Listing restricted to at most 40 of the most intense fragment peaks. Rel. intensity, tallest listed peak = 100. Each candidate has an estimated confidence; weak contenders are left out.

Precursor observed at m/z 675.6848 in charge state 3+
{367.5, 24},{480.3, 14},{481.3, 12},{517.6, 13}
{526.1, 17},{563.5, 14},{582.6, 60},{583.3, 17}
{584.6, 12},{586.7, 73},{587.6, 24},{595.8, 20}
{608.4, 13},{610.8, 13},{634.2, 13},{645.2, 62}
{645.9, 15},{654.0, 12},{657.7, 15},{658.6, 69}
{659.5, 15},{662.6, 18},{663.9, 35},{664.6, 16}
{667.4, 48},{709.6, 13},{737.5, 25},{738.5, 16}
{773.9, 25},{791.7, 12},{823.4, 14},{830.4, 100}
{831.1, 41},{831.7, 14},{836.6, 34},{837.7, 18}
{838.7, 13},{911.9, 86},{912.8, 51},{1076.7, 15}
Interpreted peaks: 367.5: y3, 480.3: y4, 608.4: y5, 737.5: y6, 836.6: y7, 526.1: y9++, 582.6: y10++, 1076.7: b11, 595.8: b12++, 645.2: b13++, 709.6: b14++, 773.9: b15++, 830.4: b16++, 911.9: b17++, 586.7: b12-H2O++, 837.7: y7 isotope
Ranked matches:
* GPGTAMEFALTLVEQLYGK, 0.99
Formula: C92H145N21O28S; Matched intensity: 53%; Backbone bonds with an ion: 9 of 18; Measured neutral mass: 2024.033 Da

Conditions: The sample is from Selaginella moellendorffii. Experimental condition: run type: fraction series; material: green tissue; extract: native protein extract, size exclusion chromatography; fraction: SEC fraction 20. Proteolysis was carried out with trypsin. MS/MS acquired on Orbitrap Fusion Lumos. Expect fragment mass errors of up to 0.5 m/z.